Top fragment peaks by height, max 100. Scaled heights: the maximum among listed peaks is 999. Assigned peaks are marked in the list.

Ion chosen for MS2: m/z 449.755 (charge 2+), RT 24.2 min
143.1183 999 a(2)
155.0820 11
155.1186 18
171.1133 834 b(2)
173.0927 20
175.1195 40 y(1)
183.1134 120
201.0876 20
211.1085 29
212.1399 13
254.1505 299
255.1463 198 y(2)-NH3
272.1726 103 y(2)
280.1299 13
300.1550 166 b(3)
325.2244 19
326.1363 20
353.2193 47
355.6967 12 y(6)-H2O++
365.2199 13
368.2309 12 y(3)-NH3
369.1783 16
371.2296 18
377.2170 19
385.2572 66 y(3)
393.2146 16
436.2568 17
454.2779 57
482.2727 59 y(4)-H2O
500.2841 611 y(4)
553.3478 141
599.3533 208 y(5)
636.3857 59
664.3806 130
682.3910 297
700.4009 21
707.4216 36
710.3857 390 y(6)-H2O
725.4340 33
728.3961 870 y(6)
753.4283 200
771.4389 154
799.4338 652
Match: GLEVDLPR - low / GLEDVLPR - very low
The peaks leave doubt about the order of one residue pair.

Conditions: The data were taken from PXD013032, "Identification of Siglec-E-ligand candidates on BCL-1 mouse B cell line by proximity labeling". Source species: Mus musculus. Conditions of this sample: strain: BCL-1; material: B cell line cells; treatment: Siglec-E-Fc bait; extract: streptavidin-enriched biotinylated proteins; fraction: gel area 1. Proteins were cut into peptides with trypsin. Fragment spectra were generated by HCD and measured on Orbitrap Fusion.